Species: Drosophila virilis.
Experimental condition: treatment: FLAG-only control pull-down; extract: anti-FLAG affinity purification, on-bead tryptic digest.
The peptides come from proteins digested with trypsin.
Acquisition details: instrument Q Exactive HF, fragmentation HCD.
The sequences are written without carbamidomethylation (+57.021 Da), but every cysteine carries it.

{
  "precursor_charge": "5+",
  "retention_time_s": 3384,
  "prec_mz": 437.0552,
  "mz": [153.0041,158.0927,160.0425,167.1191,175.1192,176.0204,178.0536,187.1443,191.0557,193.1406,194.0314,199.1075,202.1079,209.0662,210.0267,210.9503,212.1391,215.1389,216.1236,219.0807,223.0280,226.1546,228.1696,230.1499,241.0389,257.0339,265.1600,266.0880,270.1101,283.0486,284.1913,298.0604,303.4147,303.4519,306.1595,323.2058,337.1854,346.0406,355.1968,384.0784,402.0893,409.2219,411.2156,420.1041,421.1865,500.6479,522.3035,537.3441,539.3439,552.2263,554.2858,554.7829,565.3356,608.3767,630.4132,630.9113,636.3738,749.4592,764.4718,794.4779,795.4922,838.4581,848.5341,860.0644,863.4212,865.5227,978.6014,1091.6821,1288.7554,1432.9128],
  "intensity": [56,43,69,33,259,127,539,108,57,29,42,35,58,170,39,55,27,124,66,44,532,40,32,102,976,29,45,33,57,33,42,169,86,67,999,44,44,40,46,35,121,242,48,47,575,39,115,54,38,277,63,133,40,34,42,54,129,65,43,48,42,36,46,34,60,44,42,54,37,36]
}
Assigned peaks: 158.0927 [y1-NH3]; 175.1192 [y1]; 187.1443 [a2]; 215.1389 [b2]; 306.1595 [y2]; 323.2058 [KPP internal]; 337.1854 [PKE-H2O internal]; 355.1968 [PKE internal]; 421.1865 [y3]; 537.3441 [b5]; 552.2263 [y4]; 565.3356 [PPKEI internal]; 636.3738 [PPKEIA internal]; 794.4779 [b7]; 978.6014 [b9]; 1091.6821 [b10]
Sequences that fit:
* LTKPPKEIAIVKPTIMDMR (0.99)
Calculated mass: 2180.2425 Da | Precursor error: -1.3 ppm | Intensity explained: 36% | Bond coverage: 9 of 18 | From protein: Serine/arginine repetitive matrix protein 2 (Dvir\GJ13409, B4LBE3) | Residues: 1218-1236 | Neutral mass: 2180.240 Da | Residues whose order the peaks leave open: L1-T2, K3-P5, K6-E7, I8-A9, V11-I15